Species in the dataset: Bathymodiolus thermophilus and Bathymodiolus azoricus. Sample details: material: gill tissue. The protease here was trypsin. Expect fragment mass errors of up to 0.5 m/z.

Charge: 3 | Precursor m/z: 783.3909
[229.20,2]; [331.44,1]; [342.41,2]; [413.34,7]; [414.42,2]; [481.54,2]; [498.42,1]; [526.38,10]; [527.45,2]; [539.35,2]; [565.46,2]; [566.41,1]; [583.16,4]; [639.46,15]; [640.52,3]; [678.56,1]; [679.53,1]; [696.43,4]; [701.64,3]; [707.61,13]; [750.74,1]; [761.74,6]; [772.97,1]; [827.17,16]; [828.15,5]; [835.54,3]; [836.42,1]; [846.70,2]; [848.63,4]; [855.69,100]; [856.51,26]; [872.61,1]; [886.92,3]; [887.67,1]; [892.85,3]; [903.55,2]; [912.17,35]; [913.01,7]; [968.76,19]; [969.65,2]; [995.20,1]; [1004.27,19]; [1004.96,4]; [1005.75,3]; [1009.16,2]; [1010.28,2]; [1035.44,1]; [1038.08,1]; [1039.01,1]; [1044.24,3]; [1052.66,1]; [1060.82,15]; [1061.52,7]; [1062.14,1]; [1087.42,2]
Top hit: DIIAILGMDELSEEDKQSVSR (almost certain, 99%)
Molecular formula: C98H166N26O38S
Monoisotopic mass: 2347.1577 Da
Error: -2.9 ppm
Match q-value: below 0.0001
Neutral mass: 2347.151 Da
Order not shown by the fragments: D1-I2, M8-K16, Q17-V19, S20-R21
Peak identities:
* 855.69 = y15(2+)
* 912.17 = y16(2+)
* 1004.27 = y18(2+)
* 968.76 = y17(2+)
* 827.17 = y14(2+)
* 1060.82 = y19(2+)
* 639.46 = b6
* 707.61 = y19(3+)
* 526.38 = b5
* 413.34 = b4
* 696.43 = b7
* 640.52 = b6+i
* 1044.24 = b19(2+)
* 886.92 = b16(2+)
* 342.41 = b3
* 414.42 = b4+i